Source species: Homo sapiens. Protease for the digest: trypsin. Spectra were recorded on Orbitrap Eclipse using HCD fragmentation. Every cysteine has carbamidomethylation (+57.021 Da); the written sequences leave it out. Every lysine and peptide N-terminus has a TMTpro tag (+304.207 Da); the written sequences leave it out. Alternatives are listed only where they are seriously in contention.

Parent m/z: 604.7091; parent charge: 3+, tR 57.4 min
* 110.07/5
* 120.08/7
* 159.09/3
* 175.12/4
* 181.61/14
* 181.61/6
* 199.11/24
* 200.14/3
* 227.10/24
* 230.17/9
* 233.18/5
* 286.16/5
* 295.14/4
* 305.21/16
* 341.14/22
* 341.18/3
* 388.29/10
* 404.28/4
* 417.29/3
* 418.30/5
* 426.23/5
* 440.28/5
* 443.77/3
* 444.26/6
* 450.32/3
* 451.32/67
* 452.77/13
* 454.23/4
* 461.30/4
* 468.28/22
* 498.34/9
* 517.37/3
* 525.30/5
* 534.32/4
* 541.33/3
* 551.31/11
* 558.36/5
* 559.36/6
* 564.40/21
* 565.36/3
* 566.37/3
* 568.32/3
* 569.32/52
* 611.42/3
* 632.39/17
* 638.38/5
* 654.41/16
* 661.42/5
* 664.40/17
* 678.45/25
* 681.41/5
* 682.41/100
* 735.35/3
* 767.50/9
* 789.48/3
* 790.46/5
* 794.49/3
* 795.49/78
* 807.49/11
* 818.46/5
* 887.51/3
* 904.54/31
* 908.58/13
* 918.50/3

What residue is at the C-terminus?
Lysine, written K.

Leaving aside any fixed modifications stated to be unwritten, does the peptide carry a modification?
The answer is no.

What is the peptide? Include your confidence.
YTIIIPENLK, 99%

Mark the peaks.
* 682.41 = b3
* 795.49 = b4
* 451.32 = y1
* 569.32 = b2
* 904.54 = y5
* 678.45 = y3
* 227.10 = int PE
* 199.11 = int PE-CO
* 341.14 = int PEN
* 468.28 = b1
* 564.40 = y2
* 664.40 = b3-H2O
* 654.41 = a3
* 305.21 = whole tag
* 908.58 = b5
* 452.77 = y5²⁺
* 807.49 = y4
* 551.31 = b2-H2O
* 767.50 = a4
* 444.26 = y5-NH3²⁺
* 440.28 = a1
* 661.42 = y3-NH3
* 790.46 = y4-NH3
* 454.23 = int IPEN
* 443.77 = y5-H2O²⁺
* 887.51 = y5-NH3
* 789.48 = y4-H2O
* 541.33 = a2

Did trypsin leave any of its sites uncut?
It has none.